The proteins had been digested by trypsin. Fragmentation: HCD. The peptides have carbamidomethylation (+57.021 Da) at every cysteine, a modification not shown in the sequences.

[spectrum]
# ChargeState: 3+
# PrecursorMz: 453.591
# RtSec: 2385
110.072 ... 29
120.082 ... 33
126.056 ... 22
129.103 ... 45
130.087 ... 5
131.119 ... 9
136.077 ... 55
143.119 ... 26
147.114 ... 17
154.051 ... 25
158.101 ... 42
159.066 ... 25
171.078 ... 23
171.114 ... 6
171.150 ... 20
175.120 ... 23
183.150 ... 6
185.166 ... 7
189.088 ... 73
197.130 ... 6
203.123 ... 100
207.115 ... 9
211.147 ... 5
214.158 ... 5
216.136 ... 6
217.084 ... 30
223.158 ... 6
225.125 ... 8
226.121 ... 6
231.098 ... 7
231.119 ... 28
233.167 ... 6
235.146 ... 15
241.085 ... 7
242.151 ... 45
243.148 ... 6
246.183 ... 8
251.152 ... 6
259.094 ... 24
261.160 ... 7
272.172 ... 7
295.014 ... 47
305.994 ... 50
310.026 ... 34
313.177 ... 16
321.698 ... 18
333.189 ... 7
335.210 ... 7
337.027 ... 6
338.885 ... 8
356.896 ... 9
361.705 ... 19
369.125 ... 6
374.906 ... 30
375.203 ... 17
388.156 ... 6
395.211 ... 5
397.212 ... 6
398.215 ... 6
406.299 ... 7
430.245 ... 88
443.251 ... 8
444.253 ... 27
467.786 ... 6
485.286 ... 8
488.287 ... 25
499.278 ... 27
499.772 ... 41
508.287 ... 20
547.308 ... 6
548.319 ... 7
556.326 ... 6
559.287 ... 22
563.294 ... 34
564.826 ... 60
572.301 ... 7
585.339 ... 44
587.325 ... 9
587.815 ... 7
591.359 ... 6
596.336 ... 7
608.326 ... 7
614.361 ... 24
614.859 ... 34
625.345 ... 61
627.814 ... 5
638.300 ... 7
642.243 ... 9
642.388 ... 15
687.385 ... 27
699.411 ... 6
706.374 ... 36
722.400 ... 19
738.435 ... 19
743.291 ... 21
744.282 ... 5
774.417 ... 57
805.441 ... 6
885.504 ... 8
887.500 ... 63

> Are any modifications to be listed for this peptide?
No.

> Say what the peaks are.
* 175.120 = y1
* 203.123 = a2
* 207.115 = y4-NH3^2+
* 231.119 = b2
* 333.189 = y3
* 430.245 = y4
* 444.253 = y8^2+
* 499.278 = y9-H2O^2+
* 499.772 = y9-NH3^2+
* 508.287 = y9^2+
* 559.287 = y5
* 564.826 = y10^2+
* 614.361 = y11^2+
* 614.859 = y11^2+ isotope
* 687.385 = y6
* 774.417 = y7
* 887.500 = y8

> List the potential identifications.
MVLQLSKEPSAR, confident

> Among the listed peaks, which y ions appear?
y1, y3, y4, y5, y6, y7, y8, y9, y10 and y11.

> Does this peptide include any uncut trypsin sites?
1 missed, following K7.

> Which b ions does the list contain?
b2.

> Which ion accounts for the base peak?
m/z 203.123 = a2; the first 2 residues (MV), charge 1+, minus CO.